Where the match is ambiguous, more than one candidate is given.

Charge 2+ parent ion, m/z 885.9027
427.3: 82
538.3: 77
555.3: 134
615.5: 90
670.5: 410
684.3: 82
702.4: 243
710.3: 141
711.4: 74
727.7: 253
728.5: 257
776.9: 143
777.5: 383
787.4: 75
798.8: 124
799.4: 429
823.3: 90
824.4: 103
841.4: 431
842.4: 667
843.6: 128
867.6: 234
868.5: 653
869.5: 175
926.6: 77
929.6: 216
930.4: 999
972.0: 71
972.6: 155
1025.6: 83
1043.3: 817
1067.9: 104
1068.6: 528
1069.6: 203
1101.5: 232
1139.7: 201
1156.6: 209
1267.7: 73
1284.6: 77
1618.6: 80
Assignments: y6 = 670.5, b6-H2O = 710.3, b6 = 728.5, y7 = 799.4, b8 = 972.6, y9-H2O = 1025.6, y9 = 1043.3, b9 = 1101.5, y10-H2O = 1139.7
Ranked matches:
- EELLENEDEQNSPPK - 60%
Neutral mass: 1769.791 Da

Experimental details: The specimen is from Mus musculus. Sample conditions: strain: TtT/GF; material: cultured cells; silac mix: vehicle (light) and SB431542 TGFβ receptor I inhibitor (heavy); fraction: fraction 1. Digestion was done with trypsin. Source instrument: LTQ Orbitrap. MS2 resolution: low (0.5 m/z tolerance).